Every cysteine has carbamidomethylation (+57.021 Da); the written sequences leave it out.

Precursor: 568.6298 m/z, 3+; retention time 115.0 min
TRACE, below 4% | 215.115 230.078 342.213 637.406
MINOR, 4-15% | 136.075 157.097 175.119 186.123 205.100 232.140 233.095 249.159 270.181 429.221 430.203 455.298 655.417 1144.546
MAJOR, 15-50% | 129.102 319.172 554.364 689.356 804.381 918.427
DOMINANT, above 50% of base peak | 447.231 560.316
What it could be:
1. GKGVLVTMNDEIQSGR, high
Mods: none; Molecular formula: C70H122N22O25S; Precursor error: +0.2 ppm; Bond coverage: 13 of 15; Taxon: Pseudomonas putida
Matched peaks:
129.102  int. GV-28
157.097  int. GV
175.119  y1
186.123  b2
205.100  int. TM-28
215.115  y2-17
230.078  int. ND
232.140  y2
233.095  int. TM
270.181  int. GVL
319.172  y3
342.213  b4
429.221  y4-18
430.203  y4-17
447.231  y4
455.298  b5
554.364  b6
560.316  y5
637.406  b7-18
655.417  b7
689.356  y6
804.381  y7
918.427  y8

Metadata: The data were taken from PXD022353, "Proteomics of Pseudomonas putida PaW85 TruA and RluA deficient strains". Organism: Pseudomonas putida KT2440. The proteins had been digested by trypsin. Note that the instrument was LTQ Orbitrap XL.